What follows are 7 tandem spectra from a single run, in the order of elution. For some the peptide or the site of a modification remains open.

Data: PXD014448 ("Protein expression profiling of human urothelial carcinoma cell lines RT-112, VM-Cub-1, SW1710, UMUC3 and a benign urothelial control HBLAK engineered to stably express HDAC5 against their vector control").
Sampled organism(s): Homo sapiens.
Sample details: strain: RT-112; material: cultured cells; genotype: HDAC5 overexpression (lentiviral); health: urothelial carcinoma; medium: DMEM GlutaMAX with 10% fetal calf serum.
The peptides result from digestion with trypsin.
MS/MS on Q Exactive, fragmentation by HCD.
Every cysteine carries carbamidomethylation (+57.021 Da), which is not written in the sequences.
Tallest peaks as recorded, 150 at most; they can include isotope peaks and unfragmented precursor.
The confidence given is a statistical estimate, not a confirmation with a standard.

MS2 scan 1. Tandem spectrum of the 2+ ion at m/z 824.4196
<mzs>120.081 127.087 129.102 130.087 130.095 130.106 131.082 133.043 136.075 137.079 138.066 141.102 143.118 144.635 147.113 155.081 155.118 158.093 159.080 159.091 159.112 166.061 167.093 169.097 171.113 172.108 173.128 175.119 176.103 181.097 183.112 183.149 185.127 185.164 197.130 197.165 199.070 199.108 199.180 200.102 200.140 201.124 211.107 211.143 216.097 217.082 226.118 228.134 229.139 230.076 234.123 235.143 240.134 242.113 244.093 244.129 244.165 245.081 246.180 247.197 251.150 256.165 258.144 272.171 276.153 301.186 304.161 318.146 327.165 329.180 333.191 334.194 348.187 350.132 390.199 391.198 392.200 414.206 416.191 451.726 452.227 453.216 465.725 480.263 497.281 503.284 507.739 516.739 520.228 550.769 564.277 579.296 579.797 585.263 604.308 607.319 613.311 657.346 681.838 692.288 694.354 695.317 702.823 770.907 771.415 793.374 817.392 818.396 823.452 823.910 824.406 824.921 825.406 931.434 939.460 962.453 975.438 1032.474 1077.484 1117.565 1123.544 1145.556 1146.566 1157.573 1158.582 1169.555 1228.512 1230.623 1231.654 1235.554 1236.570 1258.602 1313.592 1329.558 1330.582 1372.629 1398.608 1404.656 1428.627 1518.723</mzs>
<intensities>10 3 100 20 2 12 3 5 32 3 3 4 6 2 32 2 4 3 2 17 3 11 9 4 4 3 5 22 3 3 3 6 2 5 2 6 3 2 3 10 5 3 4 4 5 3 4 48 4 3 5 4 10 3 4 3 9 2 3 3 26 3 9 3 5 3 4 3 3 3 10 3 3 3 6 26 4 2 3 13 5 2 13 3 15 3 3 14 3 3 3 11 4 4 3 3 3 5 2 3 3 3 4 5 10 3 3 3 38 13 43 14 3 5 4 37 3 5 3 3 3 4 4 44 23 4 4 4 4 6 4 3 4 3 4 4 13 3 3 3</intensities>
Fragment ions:
147.113  y1 +K
276.153  y2 +E
390.199  y3 +N
503.284  y4 +I
657.346  b6
817.392  b7 +C
931.434  b8 +N
1032.474  b9 +T
516.739  b9²⁺
1145.556  b10 +L
129.102  y1-H2O
130.087  y1-NH3
258.144  y2-H2O
507.739  b9-H2O²⁺
564.277  b10-H2O²⁺
1117.565  a10
133.043  imm C(cam)
130.106  y1-H2O+i
1146.566  b10+i
ID: RAGCIVCNTLINEK
Confidence: good
Mods: only the fixed ones
Calculated monoisotopic mass: 1646.8232 Da
Backbone bonds with an ion: 8 of 13
Precursor neutral mass: 1646.825 Da
Stretches of unproven order: R1-V6

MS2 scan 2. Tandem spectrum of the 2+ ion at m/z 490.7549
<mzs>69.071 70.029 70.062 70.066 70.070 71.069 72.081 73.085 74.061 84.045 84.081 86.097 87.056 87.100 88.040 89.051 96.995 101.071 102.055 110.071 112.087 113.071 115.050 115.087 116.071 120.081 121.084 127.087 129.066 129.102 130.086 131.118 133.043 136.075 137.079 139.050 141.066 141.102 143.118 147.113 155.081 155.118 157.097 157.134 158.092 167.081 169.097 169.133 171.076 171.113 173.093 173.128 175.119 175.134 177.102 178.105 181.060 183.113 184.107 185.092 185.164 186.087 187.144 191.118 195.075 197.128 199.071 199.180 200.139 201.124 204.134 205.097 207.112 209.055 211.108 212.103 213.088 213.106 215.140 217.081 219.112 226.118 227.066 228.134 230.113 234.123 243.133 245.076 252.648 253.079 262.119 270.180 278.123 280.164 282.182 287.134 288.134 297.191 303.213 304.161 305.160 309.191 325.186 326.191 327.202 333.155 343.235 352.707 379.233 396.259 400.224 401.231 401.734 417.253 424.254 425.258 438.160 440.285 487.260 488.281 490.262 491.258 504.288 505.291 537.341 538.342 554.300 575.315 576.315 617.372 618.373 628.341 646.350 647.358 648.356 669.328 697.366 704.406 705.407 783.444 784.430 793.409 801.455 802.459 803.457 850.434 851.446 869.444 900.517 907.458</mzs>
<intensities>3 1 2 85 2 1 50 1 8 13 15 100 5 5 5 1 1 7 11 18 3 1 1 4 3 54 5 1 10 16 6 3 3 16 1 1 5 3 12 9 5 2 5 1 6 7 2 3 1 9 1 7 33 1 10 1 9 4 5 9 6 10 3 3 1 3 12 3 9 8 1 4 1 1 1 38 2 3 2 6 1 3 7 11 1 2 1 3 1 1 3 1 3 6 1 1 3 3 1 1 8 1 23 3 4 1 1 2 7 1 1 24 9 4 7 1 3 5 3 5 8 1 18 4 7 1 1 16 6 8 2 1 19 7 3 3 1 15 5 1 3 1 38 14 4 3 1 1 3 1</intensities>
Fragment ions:
175.119  y1 +R
201.124  b2 +SI
488.281  b5 +STV
575.315  b6 +S
158.092  y1-NH3
183.113  b2-H2O
173.128  a2
72.081  imm V
74.061  imm T
86.097  imm L/I
112.087  imm R-NH3
73.085  imm V+i
87.100  imm L/I+i
576.315  b6+i
ID: SISTVSSGSR
Confidence: tentative
Precursor neutral mass: 979.495 Da

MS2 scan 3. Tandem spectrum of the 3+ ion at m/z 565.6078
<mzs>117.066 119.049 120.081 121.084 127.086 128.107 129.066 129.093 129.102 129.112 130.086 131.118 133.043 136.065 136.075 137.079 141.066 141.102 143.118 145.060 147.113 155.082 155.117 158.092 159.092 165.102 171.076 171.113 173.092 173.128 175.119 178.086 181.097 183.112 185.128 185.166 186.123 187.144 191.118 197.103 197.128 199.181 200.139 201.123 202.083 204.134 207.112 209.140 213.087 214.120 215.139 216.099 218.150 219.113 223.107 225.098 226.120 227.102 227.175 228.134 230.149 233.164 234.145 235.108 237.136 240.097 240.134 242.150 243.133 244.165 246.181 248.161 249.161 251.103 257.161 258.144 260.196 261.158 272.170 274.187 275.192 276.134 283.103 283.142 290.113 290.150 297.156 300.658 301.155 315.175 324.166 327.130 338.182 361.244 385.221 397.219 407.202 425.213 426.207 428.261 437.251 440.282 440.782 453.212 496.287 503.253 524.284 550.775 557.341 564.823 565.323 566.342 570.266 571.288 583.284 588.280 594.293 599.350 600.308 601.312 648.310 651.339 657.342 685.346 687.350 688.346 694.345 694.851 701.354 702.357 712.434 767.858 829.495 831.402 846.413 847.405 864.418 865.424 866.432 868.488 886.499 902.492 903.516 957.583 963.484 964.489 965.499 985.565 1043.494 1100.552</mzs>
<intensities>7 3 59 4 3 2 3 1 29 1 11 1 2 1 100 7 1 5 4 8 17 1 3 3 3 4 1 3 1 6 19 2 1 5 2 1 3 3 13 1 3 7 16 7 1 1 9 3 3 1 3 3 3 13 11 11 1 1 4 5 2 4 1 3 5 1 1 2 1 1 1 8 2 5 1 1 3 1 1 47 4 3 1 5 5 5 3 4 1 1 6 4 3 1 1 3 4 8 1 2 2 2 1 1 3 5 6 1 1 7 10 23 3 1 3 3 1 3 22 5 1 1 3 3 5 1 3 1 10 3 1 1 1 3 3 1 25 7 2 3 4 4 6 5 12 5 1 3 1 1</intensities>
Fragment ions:
175.119  y1 +R
274.187  y2 +V
503.253  y4 +ND
600.308  y5 +P
300.658  y5²⁺
701.354  y6 +T
864.418  y7 +Y
963.484  y8 +V
1100.552  y9 +H
550.775  y9²⁺
594.293  y10²⁺ +S
694.345  y12²⁺ +SL
145.060  b2 +GS
831.402  b8
158.092  y1-NH3
257.161  y2-NH3
583.284  y5-NH3
846.413  y7-H2O
685.346  y12-H2O²⁺
290.113  b3-H2O
407.202  b8-H2O²⁺
117.066  a2
173.128  int SL-CO
183.112  int SL-H2O
197.103  int SH-CO
201.123  int SL
209.140  int HV-CO
223.107  int SY-CO
225.098  int SH
237.136  int HV
251.103  int SY
324.166  int SHV
327.130  int PND
338.182  int LSH
425.213  int SLSH
437.251  int LSHV
129.112  imm R
136.075  imm Y
137.079  imm Y+i
275.192  y2+i
601.312  y5+i
694.851  y12²⁺+i
702.357  y6+i
865.424  y7+i
866.432  y7+2i
964.489  y8+i
965.499  y8+2i
ID: GSYSLSHVYTPNDVR
Confidence: firm
Mods: none
Calculated monoisotopic mass: 1693.8060 Da
Backbone bonds with an ion: 11 of 14
Precursor neutral mass: 1693.802 Da
Stretches of unproven order: G1-S2, S4-L5, N12-D13

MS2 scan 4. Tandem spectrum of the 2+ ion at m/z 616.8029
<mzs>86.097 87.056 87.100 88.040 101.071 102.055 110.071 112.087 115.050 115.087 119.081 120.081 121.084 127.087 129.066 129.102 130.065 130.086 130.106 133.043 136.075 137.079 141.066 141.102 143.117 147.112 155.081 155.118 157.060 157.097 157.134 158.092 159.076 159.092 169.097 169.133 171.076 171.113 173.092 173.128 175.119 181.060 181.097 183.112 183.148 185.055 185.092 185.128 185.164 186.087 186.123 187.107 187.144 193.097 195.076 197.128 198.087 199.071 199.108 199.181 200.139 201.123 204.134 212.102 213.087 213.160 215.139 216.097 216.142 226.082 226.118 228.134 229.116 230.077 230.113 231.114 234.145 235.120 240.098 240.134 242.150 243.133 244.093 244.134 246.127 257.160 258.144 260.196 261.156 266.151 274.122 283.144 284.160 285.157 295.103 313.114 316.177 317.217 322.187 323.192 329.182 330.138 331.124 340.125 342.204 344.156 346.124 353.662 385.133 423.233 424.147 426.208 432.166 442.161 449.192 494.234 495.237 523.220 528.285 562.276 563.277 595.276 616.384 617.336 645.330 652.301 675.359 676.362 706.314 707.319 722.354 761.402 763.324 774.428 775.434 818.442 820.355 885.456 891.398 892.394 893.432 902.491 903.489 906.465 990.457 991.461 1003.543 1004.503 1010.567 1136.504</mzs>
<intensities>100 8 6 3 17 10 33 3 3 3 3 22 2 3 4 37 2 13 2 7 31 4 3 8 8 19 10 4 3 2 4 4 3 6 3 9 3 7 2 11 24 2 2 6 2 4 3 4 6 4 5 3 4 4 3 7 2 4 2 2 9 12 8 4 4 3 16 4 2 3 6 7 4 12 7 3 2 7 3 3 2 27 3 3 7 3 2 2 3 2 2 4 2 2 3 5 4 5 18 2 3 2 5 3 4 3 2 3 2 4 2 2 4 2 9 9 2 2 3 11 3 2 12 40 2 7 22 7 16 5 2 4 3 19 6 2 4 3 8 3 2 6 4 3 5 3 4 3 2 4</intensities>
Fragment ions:
175.119  y1 +R
322.187  y2 +F
494.234  y4 +GD
706.314  y6 +PD
353.662  y6²⁺
820.355  y7 +N
891.398  y8 +A
990.457  y9 +V
243.133  b2 +IE
342.204  b3 +V
158.092  y1-NH3
215.139  a2
285.157  int VAN
385.133  int PDGD
86.097  imm L/I
87.056  imm N
88.040  imm D
102.055  imm E
112.087  imm R-NH3
120.081  imm F
87.100  imm L/I+i
121.084  imm F+i
216.142  a2+i
244.134  b2+i
323.192  y2+i
495.237  y4+i
707.319  y6+i
991.461  y9+i
ID: IEVANPDGDFR
Confidence: good
Mods: none
Calculated monoisotopic mass: 1231.5833 Da
Backbone bonds with an ion: 7 of 10
Precursor neutral mass: 1231.591 Da
Stretches of unproven order: I1-E2, P6-D7, G8-D9

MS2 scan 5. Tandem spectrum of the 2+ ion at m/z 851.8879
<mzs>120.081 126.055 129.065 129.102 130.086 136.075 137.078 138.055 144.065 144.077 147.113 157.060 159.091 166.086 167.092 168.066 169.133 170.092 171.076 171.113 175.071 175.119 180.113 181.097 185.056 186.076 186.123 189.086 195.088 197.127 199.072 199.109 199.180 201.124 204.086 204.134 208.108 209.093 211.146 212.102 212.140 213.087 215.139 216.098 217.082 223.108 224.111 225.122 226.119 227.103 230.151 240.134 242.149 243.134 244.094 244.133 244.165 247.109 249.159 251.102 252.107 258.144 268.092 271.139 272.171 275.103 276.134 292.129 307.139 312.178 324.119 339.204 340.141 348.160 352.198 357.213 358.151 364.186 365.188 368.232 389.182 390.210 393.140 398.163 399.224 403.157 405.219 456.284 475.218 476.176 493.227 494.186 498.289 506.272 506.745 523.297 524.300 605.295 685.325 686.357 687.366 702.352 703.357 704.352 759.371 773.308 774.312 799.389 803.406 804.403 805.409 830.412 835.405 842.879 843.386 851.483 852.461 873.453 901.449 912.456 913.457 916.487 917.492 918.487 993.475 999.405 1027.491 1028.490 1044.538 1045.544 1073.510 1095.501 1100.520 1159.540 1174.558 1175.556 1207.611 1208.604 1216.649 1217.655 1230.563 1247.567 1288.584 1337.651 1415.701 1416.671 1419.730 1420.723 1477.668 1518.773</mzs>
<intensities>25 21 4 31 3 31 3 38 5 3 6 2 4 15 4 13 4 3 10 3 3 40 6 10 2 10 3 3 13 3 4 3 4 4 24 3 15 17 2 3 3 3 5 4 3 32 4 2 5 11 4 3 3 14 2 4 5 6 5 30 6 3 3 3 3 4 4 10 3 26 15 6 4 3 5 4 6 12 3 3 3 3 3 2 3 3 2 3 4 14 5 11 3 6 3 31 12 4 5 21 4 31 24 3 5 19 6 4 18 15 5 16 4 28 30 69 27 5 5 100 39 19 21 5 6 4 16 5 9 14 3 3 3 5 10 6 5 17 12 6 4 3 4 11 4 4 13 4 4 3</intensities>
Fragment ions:
175.119  y1 +R
272.171  y2 +P
523.297  y5 +PGP
686.357  y6 +Y
912.456  y8 +PE
1027.491  y9 +D
1174.558  y10 +F
1477.668  y13 +DST
226.119  b2 +QP
352.198  y3-NH3
506.272  y5-NH3
208.108  b2-H2O
209.093  b2-NH3
324.119  b3-NH3
773.308  b7-H2O
999.405  b9-H2O
842.879  precursor-H2O²⁺
120.081  imm F
136.075  imm Y
137.078  imm Y+i
524.300  y5+i
687.366  y6+i
774.312  b7-H2O+i
843.386  precursor-H2O²⁺+i
913.457  y8+i
1028.490  y9+i
1175.556  y10+i
ID: QPDSTFDPEYPGPPR
Confidence: firm
Mods: none
Calculated monoisotopic mass: 1701.7635 Da
Backbone bonds with an ion: 8 of 14
Precursor neutral mass: 1701.761 Da
Stretches of unproven order: Q1-P2, D3-T5, P8-E9, P11-P13
Looks chimeric with: SYIEYQLTPTNTNR, charge 2, m/z 850.42; its peaks: b2 251.102, b3 364.186, y3 390.210, b4 493.227, y5 605.295, y6 702.352, y8 916.487, y9 1044.538, y10 1207.611

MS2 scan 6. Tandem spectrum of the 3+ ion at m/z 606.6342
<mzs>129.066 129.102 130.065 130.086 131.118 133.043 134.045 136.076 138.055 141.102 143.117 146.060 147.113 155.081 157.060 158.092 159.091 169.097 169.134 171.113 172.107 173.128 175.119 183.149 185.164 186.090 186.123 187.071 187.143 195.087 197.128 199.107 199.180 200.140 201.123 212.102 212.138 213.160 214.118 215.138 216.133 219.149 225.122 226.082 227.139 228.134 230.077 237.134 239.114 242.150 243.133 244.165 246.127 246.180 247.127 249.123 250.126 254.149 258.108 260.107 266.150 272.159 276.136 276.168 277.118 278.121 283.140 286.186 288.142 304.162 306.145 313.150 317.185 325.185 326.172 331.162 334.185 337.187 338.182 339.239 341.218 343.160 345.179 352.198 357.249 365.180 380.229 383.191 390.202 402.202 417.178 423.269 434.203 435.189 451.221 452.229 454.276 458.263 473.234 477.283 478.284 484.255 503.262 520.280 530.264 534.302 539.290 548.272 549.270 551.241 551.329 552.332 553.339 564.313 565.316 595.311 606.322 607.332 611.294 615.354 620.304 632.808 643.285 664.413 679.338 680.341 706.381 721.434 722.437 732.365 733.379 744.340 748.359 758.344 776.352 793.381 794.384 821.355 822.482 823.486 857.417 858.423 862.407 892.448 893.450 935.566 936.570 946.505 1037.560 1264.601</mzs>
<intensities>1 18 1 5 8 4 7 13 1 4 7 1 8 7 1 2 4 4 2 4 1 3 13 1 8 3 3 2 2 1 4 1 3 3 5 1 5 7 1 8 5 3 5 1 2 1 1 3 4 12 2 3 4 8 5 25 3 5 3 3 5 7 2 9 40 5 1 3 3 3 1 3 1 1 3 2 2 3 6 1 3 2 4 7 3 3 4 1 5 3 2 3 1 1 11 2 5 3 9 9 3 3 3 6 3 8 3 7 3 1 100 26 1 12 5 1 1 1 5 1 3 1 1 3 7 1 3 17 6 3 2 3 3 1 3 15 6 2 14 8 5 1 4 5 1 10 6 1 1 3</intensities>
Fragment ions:
134.045  y1 +D
247.127  y2 +L
643.285  y5 +HVC
744.340  y6 +T
857.417  y7 +L
216.133  b2 +SK
331.162  b3 +D
402.202  b4 +A
473.234  b5 +A
620.304  b6 +F
748.359  b7 +Q
862.407  b8 +N
706.381  b13²⁺
793.381  y14-NH3²⁺
199.107  b2-NH3
313.150  b3-H2O
133.043  imm C(cam)
858.423  y7+i
ID: SKDAAFQNVLTHVCLD
Confidence: good
Mods: only the fixed ones
Calculated monoisotopic mass: 1816.8778 Da
Backbone bonds with an ion: 13 of 15
Precursor neutral mass: 1816.881 Da
Stretches of unproven order: S1-K2, H12-V13

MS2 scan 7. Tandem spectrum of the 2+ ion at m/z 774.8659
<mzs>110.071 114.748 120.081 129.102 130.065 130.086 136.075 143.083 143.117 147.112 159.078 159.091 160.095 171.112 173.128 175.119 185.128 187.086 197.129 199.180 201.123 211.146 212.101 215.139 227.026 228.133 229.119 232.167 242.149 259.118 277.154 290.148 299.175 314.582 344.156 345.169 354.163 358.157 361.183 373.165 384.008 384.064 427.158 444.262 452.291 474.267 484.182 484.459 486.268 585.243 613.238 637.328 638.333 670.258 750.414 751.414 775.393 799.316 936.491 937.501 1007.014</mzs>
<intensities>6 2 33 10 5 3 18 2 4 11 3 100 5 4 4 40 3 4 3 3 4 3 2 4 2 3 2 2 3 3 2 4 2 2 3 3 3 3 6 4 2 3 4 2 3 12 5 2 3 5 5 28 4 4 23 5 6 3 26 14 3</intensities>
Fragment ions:
175.119  y1 +R
290.148  y2 +D
361.183  y3 +A
474.267  y4 +I
637.328  y5 +Y
750.414  y6 +L
936.491  y7 +W
427.158  b3 +[-17.0265]-QEW
613.238  b4 +W
799.316  b5 +W
344.156  y3-NH3
585.243  a4
185.128  int IA
277.154  int LY
345.169  int WW-CO
373.165  int WW
136.075  imm Y
159.091  imm W
160.095  imm W+i
638.333  y5+i
751.414  y6+i
937.501  y7+i
ID: [-17.0265]-QEWWWLYIADR
Confidence: firm
Mods: cyclisation to pyroglutamate on the N-terminus
Calculated monoisotopic mass: 1547.7197 Da
Backbone bonds with an ion: 8 of 10
Precursor neutral mass: 1547.717 Da
Stretches of unproven order: Q1-W3